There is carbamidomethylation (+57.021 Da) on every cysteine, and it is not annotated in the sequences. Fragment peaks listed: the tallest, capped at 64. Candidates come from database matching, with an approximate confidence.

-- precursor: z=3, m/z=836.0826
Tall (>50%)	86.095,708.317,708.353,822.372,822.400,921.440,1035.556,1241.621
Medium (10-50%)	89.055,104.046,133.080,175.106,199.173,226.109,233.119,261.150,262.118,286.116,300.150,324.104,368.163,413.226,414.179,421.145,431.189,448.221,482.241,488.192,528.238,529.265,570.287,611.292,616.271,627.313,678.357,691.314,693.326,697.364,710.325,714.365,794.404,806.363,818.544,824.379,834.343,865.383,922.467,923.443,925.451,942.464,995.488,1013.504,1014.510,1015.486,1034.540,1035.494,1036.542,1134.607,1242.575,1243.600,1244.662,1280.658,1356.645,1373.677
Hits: {"LIGQTNSPMALDMVLVNPYCLR with an M+1 precursor": "favoured"}
Observed mass: 2505.226 Da (M+1 peak)
Fragment matches: 86.10 = Imm-L/I, 199.17 = a2, 300.15 = internal-ALD, 413.23 = internal-PMAL, 421.15 = internal-PYC, 431.19 = y3-NH3, 448.22 = y3, 528.24 = internal-PMALD, 611.29 = y4, 691.31 = y5-NH3, 697.36 = b7-NH3, 708.35 = y5, 714.37 = b7, 794.40 = b8-NH3, 822.40 = y6, 921.44 = y7, 925.45 = b9-NH3, 942.46 = b9, 995.49 = b10-H2O, 1013.50 = b10, 1014.51 = b10 M+1, 1034.54 = y8, 1035.56 = y8 M+1, 1241.62 = b12

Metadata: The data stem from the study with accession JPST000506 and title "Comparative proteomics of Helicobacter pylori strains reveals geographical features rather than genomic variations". Experimental condition: organism: Helicobacter pylori. Digest: trypsin.